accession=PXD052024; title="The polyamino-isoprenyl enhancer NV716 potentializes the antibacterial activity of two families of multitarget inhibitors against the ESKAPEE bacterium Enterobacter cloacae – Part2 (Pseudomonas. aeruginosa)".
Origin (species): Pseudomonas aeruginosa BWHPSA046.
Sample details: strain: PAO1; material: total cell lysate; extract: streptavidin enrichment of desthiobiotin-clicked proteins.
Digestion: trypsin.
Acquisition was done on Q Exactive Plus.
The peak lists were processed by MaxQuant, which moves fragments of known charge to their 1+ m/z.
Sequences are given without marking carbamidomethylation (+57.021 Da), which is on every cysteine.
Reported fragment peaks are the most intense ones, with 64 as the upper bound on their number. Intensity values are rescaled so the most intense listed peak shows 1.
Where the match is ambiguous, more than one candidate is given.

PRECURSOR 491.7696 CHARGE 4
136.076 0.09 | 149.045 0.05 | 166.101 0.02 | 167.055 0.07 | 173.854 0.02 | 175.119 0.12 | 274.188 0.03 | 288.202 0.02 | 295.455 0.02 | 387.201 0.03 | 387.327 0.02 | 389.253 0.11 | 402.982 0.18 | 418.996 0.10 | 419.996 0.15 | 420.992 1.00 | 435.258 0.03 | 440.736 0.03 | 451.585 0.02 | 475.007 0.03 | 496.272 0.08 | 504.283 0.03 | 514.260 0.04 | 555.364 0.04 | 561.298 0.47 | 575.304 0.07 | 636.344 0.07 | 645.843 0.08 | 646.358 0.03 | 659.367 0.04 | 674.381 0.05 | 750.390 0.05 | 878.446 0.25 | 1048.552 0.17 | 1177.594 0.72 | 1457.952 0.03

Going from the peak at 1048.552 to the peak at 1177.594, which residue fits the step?
They sit 129.042 apart, and that matches glutamate (E) (residue mass 129.043).

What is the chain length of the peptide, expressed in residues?
The peptide is 17 residues long.

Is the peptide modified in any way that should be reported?
No, nothing to report.

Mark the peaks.
175.119 [y1 +R], 288.202 [y2 +I], 389.253 [y3 +T], 561.298 [y5 +GD], 674.381 [y6 +L], 514.260 [b4], 750.390 [b6 +VH], 878.446 [b7 +Q], 496.272 [b8(2+) +L], 1048.552 [b9 +G], 1177.594 [b10 +E], 645.843 [b11(2+) +L]

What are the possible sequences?
LREDVHQLGELLGDTIR
Est. probability: 0.99

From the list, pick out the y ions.
y1, y2, y3, y5 and y6.

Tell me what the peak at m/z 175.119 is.
m/z 175.119 is y1: the last residue (R), charge 1+.

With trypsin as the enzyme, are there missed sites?
Missed after R2; count 1.

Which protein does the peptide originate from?
Phosphoenolpyruvate carboxylase (ppc, Q9HXV3), residues 8 to 24.